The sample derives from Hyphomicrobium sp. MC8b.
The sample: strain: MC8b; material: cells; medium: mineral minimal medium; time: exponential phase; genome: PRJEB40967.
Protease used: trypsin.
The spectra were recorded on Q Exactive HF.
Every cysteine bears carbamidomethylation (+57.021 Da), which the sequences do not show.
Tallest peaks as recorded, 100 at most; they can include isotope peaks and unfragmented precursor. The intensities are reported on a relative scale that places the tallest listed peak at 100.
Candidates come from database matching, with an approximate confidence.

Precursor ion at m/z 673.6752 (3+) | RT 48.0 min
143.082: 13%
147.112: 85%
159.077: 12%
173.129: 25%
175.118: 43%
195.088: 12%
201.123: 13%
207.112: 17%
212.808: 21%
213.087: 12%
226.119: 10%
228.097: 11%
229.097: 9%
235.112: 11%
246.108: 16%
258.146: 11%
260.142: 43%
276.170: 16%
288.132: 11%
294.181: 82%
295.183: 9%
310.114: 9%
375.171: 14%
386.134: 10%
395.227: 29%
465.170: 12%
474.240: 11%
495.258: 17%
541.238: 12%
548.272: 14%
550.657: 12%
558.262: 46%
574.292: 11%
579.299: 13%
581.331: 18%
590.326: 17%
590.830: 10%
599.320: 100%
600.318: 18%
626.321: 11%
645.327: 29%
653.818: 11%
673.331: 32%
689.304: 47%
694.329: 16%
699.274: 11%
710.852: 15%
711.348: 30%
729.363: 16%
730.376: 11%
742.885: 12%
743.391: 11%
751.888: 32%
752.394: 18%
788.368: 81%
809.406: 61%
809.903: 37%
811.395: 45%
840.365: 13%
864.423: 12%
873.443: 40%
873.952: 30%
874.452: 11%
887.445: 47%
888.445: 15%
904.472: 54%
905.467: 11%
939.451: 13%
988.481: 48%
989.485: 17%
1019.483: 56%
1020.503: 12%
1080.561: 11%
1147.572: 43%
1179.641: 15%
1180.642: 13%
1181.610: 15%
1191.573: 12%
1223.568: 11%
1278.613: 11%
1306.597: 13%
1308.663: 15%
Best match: AAMKDGHEVRIPDFGTFK
Posterior probability: 99%
Mods: none | Molecular formula: C90H139N25O26S | Error: -0.3 ppm | Bonds covered: 11 of 17 | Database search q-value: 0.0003 | From protein: Bacterial nucleoid protein Hbs (SAMN04488557_2084, A0A1I7NGC2) | Stretches of unproven order: G6-E8, V9-R10, P12-D13, F14-G15
Assigned peaks:
b2: 143.082
y1: 147.112
y2-H2O: 276.170
y2: 294.181
y2 isotope: 295.183
int. DGH: 310.114
int. MKD: 375.171
y3: 395.227
b10^2+: 548.272
y10-H2O^2+: 581.331
y10^2+: 590.326
y10^2+ isotope: 590.830
y5: 599.320
y5 isotope: 600.318
b13^2+: 710.852
y13-H2O^2+: 742.885
y13-H2O^2+ isotope: 743.391
y13^2+: 751.888
y13^2+ isotope: 752.394
y14^2+: 809.406
y14^2+ isotope: 809.903
y7: 811.395
b8: 840.365
y15^2+: 873.443
y15^2+ isotope: 873.952
y15^2+ 2nd isotope: 874.452
y10: 1179.641
y10 isotope: 1180.642
b11-NH3: 1191.573